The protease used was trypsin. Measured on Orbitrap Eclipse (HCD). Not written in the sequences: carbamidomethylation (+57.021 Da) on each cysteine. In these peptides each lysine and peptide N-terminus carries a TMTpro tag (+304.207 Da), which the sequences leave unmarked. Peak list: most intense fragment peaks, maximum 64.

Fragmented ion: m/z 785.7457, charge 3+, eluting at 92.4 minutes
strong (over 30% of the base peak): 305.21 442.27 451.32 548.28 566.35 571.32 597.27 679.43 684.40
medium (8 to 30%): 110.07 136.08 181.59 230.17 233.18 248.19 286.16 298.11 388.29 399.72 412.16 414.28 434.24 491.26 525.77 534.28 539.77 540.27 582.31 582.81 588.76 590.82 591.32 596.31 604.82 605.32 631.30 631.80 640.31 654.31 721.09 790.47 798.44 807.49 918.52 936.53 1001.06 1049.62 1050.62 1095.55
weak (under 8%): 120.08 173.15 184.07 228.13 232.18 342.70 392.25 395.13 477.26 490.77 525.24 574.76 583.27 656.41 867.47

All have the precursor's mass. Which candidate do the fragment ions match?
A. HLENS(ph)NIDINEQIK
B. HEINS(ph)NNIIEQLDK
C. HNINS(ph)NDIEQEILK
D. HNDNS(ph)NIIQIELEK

B - HEINS(ph)NNIIEQLDK.

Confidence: confident
Interpreted peaks: 110.07 H immonium; 228.13 int(IN); 286.16 b2^2+; 305.21 tag ion; 342.70 b3^2+; 395.13 int(INS(ph)); 399.72 b4^2+; 414.28 a1; 434.24 b5-H3PO4^2+; 442.27 b1; 451.32 y1; 491.26 b6-H3PO4^2+; 548.28 b7-H3PO4^2+; 566.35 y2; 571.32 b2; 588.76 b7-NH3^2+; 597.27 b7^2+; 604.82 b8-H3PO4^2+; 605.32 b8-H3PO4^2+ M+1; 656.41 a3; 679.43 y3; 684.40 b3; 790.47 y4-NH3; 798.44 b4; 807.49 y4; 867.47 b5-H3PO4; 918.52 y5-H2O; 936.53 y5; 1049.62 y6; 1050.62 y6 M+1; 1095.55 b7-H3PO4